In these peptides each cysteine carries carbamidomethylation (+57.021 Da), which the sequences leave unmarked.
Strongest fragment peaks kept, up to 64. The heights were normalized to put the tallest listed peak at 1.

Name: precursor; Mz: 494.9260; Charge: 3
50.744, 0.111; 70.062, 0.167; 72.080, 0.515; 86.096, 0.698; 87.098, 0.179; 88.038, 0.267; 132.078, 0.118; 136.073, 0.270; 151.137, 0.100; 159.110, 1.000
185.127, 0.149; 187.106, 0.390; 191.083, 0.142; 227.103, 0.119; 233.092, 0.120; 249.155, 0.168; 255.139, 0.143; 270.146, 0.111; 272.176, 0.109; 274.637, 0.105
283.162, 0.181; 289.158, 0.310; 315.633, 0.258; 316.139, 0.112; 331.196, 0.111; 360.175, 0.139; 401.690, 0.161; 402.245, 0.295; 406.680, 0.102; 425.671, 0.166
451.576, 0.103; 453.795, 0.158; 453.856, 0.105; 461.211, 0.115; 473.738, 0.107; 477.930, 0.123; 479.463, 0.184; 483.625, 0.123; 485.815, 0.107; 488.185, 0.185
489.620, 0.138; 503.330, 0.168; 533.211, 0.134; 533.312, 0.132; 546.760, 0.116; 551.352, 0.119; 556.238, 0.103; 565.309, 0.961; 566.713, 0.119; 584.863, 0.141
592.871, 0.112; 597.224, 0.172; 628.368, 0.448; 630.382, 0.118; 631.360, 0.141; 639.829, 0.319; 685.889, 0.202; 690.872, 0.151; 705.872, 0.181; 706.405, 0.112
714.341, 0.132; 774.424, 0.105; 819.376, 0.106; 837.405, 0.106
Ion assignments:
ion	m/z
y2 +NR	289.158
y3 +L	402.245
y4 +Y	565.309
y4²⁺	283.162
b2 +SV	187.106
b8	819.376
y11-H2O²⁺	639.829
a2	159.110
imm(V)	72.080
imm(L/I)	86.096
imm(Y)	136.073
Ranking:
1. SVLASMETVYLNR - 90%
Modified residues: none
Elemental formula: C64H107N17O21S
Calculated mass: 1481.7548 Da
Mass error: +0.9 ppm
Share of listed intensity explained: 40%
Backbone bonds with an ion: 5 of 12
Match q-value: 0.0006
Protein match: 2-oxoadipate dioxygenase/decarboxylase (L484_021088, W9R1L8)
Measured neutral mass: 1481.756 Da

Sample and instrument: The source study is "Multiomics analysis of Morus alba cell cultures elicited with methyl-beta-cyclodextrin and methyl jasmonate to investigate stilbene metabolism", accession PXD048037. The origin of the sample is Morus alba. Conditions of this sample: material: suspension culture cells; extract: total protein, phenol extraction, tryptic digest. Digest: trypsin. Mass spectrometer: 6550 iFunnel Q-TOF LC/MS. Fragmentation method: CID.